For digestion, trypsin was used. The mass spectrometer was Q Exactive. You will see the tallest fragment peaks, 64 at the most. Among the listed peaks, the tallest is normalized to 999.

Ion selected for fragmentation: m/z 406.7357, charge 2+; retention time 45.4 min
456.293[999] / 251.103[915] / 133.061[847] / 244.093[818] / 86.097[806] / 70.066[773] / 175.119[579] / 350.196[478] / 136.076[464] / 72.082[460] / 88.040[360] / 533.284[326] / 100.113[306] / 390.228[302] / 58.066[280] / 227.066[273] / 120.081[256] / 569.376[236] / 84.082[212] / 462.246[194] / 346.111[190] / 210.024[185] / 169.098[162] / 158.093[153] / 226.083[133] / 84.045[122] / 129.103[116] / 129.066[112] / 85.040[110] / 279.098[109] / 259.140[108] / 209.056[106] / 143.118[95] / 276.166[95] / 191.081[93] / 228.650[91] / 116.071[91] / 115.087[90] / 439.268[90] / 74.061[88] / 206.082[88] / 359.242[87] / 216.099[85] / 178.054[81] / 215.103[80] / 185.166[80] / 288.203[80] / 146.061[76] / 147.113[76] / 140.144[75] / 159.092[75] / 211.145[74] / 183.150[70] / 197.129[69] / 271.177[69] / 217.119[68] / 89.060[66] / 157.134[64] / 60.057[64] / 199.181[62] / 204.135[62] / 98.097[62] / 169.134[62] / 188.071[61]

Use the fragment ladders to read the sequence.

With m/z 406.7357 and charge 2+, the precursor has a neutral mass of 811.457 Da.

y series, read from the C-terminus, beginning at water plus a proton (19.018):
y1 175.119: +156.101 = R
y2 288.203: +113.084 = L/I
y3 359.242: +71.039 = A
y4 456.293: +97.051 = P
y5 569.376: +113.083 = L/I
From the last y ion to the intact peptide (MH+): 243.09 = tentatively D + Q, or E + N, or G + W, order unknown

These singly charged ions give only part of the sequence: [243.09 Da]LPALR. Mass does not tell L from I, so L stands for either.

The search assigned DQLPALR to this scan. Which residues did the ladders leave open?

The gap of 243.09 is DQ, calculated 243.086.
Total: 811.455 Da calculated, 811.457 Da from the precursor.

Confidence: 0.99
Ion assignments: 175.12 [y1] | 288.20 [y2] | 359.24 [y3] | 456.29 [y4] | 228.65 [y4++] | 569.38 [y5] | 244.09 [b2] | 158.09 [y1-NH3] | 271.18 [y2-NH3] | 439.27 [y4-NH3] | 226.08 [b2-H2O] | 227.07 [b2-NH3] | 88.04 [a1] | 216.10 [a2] | 169.10 [internal PA] | 183.15 [internal LP-CO] | 211.15 [internal LP] | 70.07 [imm(P)] | 84.05 [imm(Q-NH3)] | 86.10 [imm(L/I)]